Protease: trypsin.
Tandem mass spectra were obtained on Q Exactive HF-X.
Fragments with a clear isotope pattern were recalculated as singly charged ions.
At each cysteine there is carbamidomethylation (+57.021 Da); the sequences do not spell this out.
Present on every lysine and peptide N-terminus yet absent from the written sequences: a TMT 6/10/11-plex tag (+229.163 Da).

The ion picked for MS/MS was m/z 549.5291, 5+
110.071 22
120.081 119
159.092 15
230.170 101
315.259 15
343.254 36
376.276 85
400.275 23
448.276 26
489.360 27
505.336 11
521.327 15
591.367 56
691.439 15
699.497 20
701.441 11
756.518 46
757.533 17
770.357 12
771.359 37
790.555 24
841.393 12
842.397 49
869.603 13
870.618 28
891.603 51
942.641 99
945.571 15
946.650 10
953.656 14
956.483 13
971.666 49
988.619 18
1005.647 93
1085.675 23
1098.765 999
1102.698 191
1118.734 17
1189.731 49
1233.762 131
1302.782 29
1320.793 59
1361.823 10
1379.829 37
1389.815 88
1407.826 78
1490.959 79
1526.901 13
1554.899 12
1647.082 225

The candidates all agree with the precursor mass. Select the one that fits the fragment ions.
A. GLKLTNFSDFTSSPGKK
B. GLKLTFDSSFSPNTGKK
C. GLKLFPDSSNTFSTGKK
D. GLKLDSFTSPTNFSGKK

Answer: B, GLKLTFDSSFSPNTGKK.

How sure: 99%
Annotated peaks: y1+ at 376.276, y3+ at 790.555, y4+ at 891.603, y5+ at 1005.647, y6+ at 1102.698, y7+ at 1189.731, b2+ at 400.275, b3+ at 757.533, b4+ at 870.618, b5+ at 971.666, b6+ at 1118.734, b7+ at 1233.762, b8+ at 1320.793, b9+ at 1407.826, b10+ at 1554.899, y5-NH3+ at 988.619, y6-NH3+ at 1085.675, b5-H2O+ at 953.656, b8-H2O+ at 1302.782, b9-H2O+ at 1389.815, a9+ at 1379.829, a10+ at 1526.901, imm. F at 120.081, tag ion at 230.170